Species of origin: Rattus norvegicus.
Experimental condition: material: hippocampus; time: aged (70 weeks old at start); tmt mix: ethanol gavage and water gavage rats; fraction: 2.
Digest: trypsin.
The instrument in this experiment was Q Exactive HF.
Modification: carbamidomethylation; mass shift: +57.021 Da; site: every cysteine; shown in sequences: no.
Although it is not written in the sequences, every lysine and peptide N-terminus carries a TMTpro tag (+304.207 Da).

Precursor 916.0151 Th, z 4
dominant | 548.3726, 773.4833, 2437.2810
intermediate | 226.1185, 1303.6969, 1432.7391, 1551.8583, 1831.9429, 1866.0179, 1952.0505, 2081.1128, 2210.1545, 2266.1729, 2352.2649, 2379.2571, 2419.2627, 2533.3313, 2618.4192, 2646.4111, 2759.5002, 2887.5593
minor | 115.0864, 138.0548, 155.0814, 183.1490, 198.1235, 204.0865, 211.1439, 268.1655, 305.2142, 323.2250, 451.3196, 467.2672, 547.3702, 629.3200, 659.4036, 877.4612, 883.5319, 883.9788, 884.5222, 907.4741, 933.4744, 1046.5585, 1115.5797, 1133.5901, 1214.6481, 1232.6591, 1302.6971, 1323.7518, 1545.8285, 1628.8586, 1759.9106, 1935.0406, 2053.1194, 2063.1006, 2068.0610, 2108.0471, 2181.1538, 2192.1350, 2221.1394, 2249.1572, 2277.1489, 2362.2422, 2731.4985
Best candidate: AREDKDLDSQVSQEGLGPLLQPQPK - 0.90
Modified residues: only the fixed ones
Mass error: +0.2 ppm
Cleavages seen: 10 of 24
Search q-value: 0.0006
Protein: HCLS1-associated protein X-1 (Hax1, Q7TSE9)
Position in protein: 180-204
Residues whose order the peaks leave open: A1-D6, L7-D8, S9-Q10, S12-Q13, G15-G17, P18-Q21, P22-Q23
Labelled peaks: [(155.0814, "GP internal"), (183.1490, "PL-CO internal"), (198.1235, "QP-CO internal"), (211.1439, "PL internal"), (226.1185, "QP internal"), (268.1655, "LGP internal"), (305.2142, "intact tag"), (451.3196, "y1"), (548.3726, "y2"), (659.4036, "y3-NH3"), (773.4833, "y4"), (883.9788, "b10++"), (884.5222, "y5-NH3"), (1323.7518, "b6"), (1551.8583, "b8"), (1866.0179, "b11"), (1935.0406, "b12-H2O"), (2053.1194, "a13"), (2063.1006, "b13-H2O"), (2081.1128, "b13"), (2192.1350, "b14-H2O"), (2210.1545, "b14"), (2249.1572, "b15-H2O"), (2362.2422, "b16-H2O"), (2419.2627, "b17-H2O"), (2437.2810, "b17")]